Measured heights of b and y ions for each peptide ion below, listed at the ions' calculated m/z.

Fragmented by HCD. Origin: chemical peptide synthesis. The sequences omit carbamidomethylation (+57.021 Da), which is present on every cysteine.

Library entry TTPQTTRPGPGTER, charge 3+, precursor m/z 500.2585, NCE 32
175.119 3 y1
203.103 10 b2
280.145 1 y5(2+)
357.182 1 y7(2+)
435.233 1 y8(2+)
462.231 1 y4
485.757 5 y9(2+)
536.281 39 y10(2+)
559.283 1 y5
600.310 33 y11(2+)
648.836 100 y12(2+)
699.360 1 y13(2+)
713.358 5 y7

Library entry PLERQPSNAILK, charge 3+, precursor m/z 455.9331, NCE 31
147.113 45 y1
211.144 11 b2
248.648 3 b4(2+)
260.197 37 y2
312.677 9 b5(2+)
340.187 2 b3
361.203 1 b6(2+)
371.727 6 y7(2+)
373.281 5 y3
404.719 5 b7(2+)
444.318 4 y4
461.741 36 b8(2+)
496.288 7 b4
497.259 66 b9(2+)
513.806 9 y9(2+)
553.801 4 b10(2+)
558.361 6 y5
578.328 59 y10(2+)
624.346 10 b5
634.870 100 y11(2+)
645.393 5 y6
742.446 10 y7
808.431 4 b7
870.504 1 y8
922.474 6 b8
993.511 31 b9
1106.595 9 b10

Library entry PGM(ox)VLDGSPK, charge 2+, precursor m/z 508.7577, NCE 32
147.113 22 y1
155.081 55 b2
244.166 100 y2
302.117 65 b3
331.198 7 y3
388.219 51 y4
401.185 30 b4
431.721 8 y8(2+)
503.246 42 y5
514.269 7 b5
616.330 65 y6
629.296 23 b6
715.398 50 y7
773.350 9 b8
862.434 19 y8
919.455 63 y9

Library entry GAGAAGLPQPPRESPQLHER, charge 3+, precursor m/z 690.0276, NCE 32
129.066 5 b2
175.119 5 y1
186.087 14 b3
257.124 10 b4
328.162 5 b5
385.183 3 b6
498.267 3 b7
673.352 12 y11(2+)
737.381 1 y12(2+)
785.908 100 y13(2+)
842.450 10 y14(2+)
866.448 1 y7
870.961 65 y15(2+)
906.479 48 y16(2+)
941.998 4 y17(2+)
970.508 8 y18(2+)

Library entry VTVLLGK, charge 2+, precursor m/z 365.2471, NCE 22
147.113 4 y1
201.123 41 b2
204.134 12 y2
265.189 2 y5(2+)
300.192 2 b3
315.713 3 y6(2+)
317.218 18 y3
413.276 1 b4
430.302 27 y4
526.360 1 b5
529.371 100 y5
630.419 83 y6

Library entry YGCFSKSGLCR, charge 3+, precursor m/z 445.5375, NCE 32
175.119 21 y1
221.092 13 b2
335.150 12 y2
360.695 10 y6(2+)
381.123 7 b3
404.211 16 y7(2+)
448.234 7 y3
477.745 26 y8(2+)
505.255 35 y4
557.760 26 y9(2+)
586.271 66 y10(2+)
592.287 100 y5
720.382 29 y6
807.414 51 y7
954.483 25 y8

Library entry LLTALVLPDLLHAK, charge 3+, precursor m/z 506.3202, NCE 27
147.113 1 y1
218.150 3 y2
227.175 22 b2
291.192 1 y5(2+)
328.223 4 b3
355.209 7 y3
397.232 49 y7(2+)
399.260 9 b4
453.774 12 y8(2+)
468.293 4 y4
503.308 3 y9(2+)
512.344 7 b5
559.850 8 y10(2+)
581.377 8 y5
595.369 3 y11(2+)
611.413 10 b6
645.893 10 y12(2+)
696.404 8 y6
702.435 2 y13(2+)
724.497 1 b7
793.457 100 y7
906.541 30 y8
936.576 1 b9
1005.609 14 y9
1118.693 3 y10
1189.730 1 y11

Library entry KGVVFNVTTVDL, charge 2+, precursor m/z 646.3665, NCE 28
132.102 24 y1
247.129 100 y2
285.192 4 b3
323.190 1 b6(2+)
346.197 12 y3
372.724 7 b7(2+)
384.261 16 b4
423.248 5 b8(2+)
447.245 6 y4
473.771 2 b9(2+)
531.329 11 b5
548.293 5 y5
580.819 4 b11(2+)
645.372 16 b6
647.361 1 y6
744.440 40 b7
845.488 35 b8
946.536 55 b9
1045.604 59 b10
1160.631 32 b11